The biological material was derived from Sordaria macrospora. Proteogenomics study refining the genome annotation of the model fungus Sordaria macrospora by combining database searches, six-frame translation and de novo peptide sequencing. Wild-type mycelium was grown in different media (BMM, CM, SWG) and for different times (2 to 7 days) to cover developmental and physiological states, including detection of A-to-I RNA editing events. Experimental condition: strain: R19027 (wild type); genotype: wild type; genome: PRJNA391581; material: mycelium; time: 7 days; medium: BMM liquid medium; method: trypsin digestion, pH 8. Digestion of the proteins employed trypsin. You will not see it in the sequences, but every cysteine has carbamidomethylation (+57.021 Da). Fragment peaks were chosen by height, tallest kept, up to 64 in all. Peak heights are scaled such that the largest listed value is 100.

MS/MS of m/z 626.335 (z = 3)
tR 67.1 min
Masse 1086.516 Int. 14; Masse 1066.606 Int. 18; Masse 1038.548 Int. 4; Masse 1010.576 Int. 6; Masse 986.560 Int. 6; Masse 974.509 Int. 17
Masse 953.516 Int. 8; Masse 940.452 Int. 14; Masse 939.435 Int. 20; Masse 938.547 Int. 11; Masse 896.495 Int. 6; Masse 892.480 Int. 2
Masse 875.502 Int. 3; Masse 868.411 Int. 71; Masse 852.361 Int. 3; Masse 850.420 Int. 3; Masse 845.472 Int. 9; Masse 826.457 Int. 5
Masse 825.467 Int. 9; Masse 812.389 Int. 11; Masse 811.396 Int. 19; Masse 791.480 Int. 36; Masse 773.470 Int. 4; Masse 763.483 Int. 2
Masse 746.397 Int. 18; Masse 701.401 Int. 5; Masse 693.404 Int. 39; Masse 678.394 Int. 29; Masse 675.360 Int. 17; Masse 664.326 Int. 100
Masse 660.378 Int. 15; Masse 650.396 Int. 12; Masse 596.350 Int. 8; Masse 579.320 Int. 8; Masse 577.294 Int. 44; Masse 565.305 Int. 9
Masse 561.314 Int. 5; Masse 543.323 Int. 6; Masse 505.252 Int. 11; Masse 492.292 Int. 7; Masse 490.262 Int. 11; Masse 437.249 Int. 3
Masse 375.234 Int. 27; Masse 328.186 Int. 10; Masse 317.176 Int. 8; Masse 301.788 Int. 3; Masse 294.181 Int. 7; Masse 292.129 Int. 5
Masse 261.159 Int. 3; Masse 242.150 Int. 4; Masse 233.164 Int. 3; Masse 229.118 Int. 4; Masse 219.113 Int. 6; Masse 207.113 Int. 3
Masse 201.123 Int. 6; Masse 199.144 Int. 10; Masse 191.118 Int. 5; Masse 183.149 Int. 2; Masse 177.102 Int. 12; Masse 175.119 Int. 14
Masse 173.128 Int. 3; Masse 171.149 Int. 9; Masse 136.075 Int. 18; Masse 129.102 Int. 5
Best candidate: IGAIHSVIFAGFSSDSLR
Probability: 99%
Competing matches: none
Modified residues: none | Formula: C85H133N23O25 | Share of listed intensity explained: 59% | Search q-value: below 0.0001 | Source protein: Acetyl-coenzyme A synthetase (SMACR_04207, A0A8S8ZCQ0) | Residues the ladder does not order: I1-A3, I4-H5, S16-L17
Identified fragments:
Masse 1086.516 Int. 14 <y10>; Masse 1066.606 Int. 18 <b11>; Masse 1038.548 Int. 4 <?>; Masse 1010.576 Int. 6 <?>; Masse 986.560 Int. 6 <?>; Masse 974.509 Int. 17 <?>
Masse 953.516 Int. 8 <?>; Masse 940.452 Int. 14 <?>; Masse 939.435 Int. 20 <?>; Masse 938.547 Int. 11 <b9>; Masse 896.495 Int. 6 <?>; Masse 892.480 Int. 2 <?>
Masse 875.502 Int. 3 <?>; Masse 868.411 Int. 71 <y8>; Masse 852.361 Int. 3 <?>; Masse 850.420 Int. 3 <?>; Masse 845.472 Int. 9 <?>; Masse 826.457 Int. 5 <?>
Masse 825.467 Int. 9 <?>; Masse 812.389 Int. 11 <?>; Masse 811.396 Int. 19 <y7>; Masse 791.480 Int. 36 <b8>; Masse 773.470 Int. 4 <b8-H2O>; Masse 763.483 Int. 2 <a8>
Masse 746.397 Int. 18 <?>; Masse 701.401 Int. 5 <?>; Masse 693.404 Int. 39 <?>; Masse 678.394 Int. 29 <b7>; Masse 675.360 Int. 17 <?>; Masse 664.326 Int. 100 <y6>
Masse 660.378 Int. 15 <b7-H2O>; Masse 650.396 Int. 12 <a7>; Masse 596.350 Int. 8 <?>; Masse 579.320 Int. 8 <b6>; Masse 577.294 Int. 44 <y5>; Masse 565.305 Int. 9 <?>
Masse 561.314 Int. 5 <b6-H2O>; Masse 543.323 Int. 6 <?>; Masse 505.252 Int. 11 <?>; Masse 492.292 Int. 7 <b5>; Masse 490.262 Int. 11 <y4>; Masse 437.249 Int. 3 <int IHSV>
Masse 375.234 Int. 27 <y3>; Masse 328.186 Int. 10 <?>; Masse 317.176 Int. 8 <?>; Masse 301.788 Int. 3 <?>; Masse 294.181 Int. 7 <?>; Masse 292.129 Int. 5 <int GFS>
Masse 261.159 Int. 3 <int IF>; Masse 242.150 Int. 4 <b3>; Masse 233.164 Int. 3 <int IF-CO>; Masse 229.118 Int. 4 <?>; Masse 219.113 Int. 6 <int FA>; Masse 207.113 Int. 3 <?>
Masse 201.123 Int. 6 <int SL>; Masse 199.144 Int. 10 <?>; Masse 191.118 Int. 5 <int FA-CO>; Masse 183.149 Int. 2 <?>; Masse 177.102 Int. 12 <?>; Masse 175.119 Int. 14 <y1>
Masse 173.128 Int. 3 <int SL-CO>; Masse 171.149 Int. 9 <?>; Masse 136.075 Int. 18 <?>; Masse 129.102 Int. 5 <?>